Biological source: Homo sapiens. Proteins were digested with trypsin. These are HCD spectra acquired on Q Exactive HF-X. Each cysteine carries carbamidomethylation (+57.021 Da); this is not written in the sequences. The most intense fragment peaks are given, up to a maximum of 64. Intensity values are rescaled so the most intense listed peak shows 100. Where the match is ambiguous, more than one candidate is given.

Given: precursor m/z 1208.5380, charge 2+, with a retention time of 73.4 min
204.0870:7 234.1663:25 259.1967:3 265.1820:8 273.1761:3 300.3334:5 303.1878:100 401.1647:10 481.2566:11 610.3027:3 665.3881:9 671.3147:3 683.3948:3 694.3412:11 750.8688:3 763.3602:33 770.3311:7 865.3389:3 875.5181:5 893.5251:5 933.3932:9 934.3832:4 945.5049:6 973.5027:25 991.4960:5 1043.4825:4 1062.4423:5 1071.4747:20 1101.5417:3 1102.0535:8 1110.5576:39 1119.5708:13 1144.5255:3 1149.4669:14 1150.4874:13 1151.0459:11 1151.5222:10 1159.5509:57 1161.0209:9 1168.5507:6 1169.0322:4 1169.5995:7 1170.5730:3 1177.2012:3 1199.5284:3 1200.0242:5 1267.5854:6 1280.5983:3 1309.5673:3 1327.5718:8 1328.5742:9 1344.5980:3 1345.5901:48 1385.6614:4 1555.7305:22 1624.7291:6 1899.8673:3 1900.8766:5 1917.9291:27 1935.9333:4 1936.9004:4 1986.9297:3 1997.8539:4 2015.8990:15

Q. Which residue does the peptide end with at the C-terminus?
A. Lysine (K).

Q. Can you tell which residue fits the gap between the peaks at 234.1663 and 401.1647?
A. The spacing of 166.9984 matches serine (S) with phosphorylation, whose residue mass is 166.9984.

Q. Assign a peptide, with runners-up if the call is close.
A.
* R(+6)AS(ph)PPVS(ph)PIPVSEYCESENK(+4) - very high, 99%

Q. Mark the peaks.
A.
y2 +NK(+4)	265.1820
y4 +SE	481.2566
y5 +E	610.3027
y6 +C	770.3311
y7 +Y	933.3932
y8 +E	1062.4423
y9 +S	1149.4669
y11 +PV	1345.5901
y13 +PI	1555.7305
y17	2015.8990
b2 +R(+6)A	234.1663
b3 +S(ph)	401.1647
b6 +PPV	694.3412
b9 +S(ph)PI	1071.4747
y11-H2O	1327.5718
y11-NH3	1328.5742
y17-H3PO4	1917.9291
b3-H3PO4	303.1878
b7-H3PO4	763.3602
b9-H3PO4	973.5027
a9	1043.4825
parent-H3PO4²⁺	1159.5509
parent-H2O²⁺	1199.5284
parent-NH3²⁺	1200.0242
internal PPVS(ph)PI	671.3147

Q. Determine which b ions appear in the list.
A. b2, b3, b6 and b9.

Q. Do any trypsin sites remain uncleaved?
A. No.